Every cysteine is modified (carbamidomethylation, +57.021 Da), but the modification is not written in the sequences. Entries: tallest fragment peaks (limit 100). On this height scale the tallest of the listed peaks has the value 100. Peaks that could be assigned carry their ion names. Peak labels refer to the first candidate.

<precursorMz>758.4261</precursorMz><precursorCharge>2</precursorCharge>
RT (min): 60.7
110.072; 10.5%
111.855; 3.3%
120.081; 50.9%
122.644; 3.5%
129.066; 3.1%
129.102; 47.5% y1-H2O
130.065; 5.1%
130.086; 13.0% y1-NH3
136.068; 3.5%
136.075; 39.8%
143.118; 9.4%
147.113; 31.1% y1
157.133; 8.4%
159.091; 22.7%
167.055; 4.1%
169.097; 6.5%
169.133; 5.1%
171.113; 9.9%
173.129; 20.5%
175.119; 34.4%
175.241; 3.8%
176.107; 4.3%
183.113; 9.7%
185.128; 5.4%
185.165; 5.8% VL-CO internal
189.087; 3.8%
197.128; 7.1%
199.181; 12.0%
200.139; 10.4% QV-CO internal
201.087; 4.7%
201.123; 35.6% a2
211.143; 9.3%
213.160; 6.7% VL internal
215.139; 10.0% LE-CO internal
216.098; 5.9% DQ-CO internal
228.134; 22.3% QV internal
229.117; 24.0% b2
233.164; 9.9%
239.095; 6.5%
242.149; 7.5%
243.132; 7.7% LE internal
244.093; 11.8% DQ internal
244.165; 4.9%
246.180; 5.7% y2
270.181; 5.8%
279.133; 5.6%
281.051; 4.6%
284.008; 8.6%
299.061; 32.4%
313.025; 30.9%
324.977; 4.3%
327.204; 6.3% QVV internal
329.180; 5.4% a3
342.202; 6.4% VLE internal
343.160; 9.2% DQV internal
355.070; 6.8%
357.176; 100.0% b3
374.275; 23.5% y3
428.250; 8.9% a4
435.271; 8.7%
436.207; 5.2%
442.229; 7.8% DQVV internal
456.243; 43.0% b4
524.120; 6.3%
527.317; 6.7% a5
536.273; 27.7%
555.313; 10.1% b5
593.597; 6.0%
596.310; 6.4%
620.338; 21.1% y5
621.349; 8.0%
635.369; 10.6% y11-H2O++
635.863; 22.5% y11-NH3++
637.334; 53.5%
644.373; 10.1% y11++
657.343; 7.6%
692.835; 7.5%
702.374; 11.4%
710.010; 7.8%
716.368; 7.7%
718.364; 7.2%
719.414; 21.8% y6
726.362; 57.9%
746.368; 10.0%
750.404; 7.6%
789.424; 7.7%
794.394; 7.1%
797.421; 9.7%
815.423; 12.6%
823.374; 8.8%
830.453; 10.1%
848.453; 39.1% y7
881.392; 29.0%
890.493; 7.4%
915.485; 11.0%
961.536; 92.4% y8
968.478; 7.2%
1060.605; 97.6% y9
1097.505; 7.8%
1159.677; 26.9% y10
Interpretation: LDQVVLEVMDKVK
Reliability: confident
Mods: none | Formula: C67H118N16O21S | Error: -0.1 ppm | Matched intensity: 50% | Backbone bonds with an ion: 10 of 12 | Protein's organism: Homo sapiens | Residues the ladder does not order: L1-D2, M9-D10

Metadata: Origin (species): Homo sapiens. Peptides were fragmented with HCD.